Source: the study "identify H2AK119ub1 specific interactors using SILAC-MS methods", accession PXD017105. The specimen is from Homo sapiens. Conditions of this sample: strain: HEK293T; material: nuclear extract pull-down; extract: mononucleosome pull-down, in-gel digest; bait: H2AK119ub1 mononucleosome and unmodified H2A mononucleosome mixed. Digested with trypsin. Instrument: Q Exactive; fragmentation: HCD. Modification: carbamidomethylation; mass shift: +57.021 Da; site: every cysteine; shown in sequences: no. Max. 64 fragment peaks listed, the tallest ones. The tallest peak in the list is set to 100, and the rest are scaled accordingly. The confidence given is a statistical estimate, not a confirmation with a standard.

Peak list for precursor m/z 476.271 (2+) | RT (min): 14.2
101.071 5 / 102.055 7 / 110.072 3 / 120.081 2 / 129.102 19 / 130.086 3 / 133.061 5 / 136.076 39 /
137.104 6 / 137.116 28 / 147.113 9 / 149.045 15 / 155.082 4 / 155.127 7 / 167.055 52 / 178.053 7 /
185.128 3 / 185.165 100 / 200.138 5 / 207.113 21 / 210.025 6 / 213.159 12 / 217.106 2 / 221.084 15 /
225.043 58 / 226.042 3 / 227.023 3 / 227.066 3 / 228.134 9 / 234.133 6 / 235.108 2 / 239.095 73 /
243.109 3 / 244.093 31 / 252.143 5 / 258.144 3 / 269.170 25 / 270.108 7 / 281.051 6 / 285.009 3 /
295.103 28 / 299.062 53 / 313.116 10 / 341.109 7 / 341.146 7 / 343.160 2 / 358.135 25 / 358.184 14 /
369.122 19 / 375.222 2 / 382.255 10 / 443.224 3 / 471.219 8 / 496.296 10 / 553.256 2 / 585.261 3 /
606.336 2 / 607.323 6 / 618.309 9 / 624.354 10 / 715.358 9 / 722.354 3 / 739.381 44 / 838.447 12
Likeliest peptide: LVDQNLNK(+8.01), confident
Modified residues: a heavy SILAC label on K8 | Molecular formula: C34[13C]6H70N10[15N]2O14 | Organism: Homo sapiens | Residues whose order the peaks leave open: none
Identified fragments:
a2+	185.17
y6+	739.38
y1-H2O+	137.12
y2+	269.17
DQN internal	358.14
b2+	213.16
y7+	838.45
y5+	624.35
y4+	496.30
y3+	382.26
DQNL internal	471.22
y1+	155.13
y5-NH3+	607.32
y2-NH3+	252.14
Q immonium	101.07
y6-NH3+	722.35
VDQ internal	343.16
b5-NH3+	553.26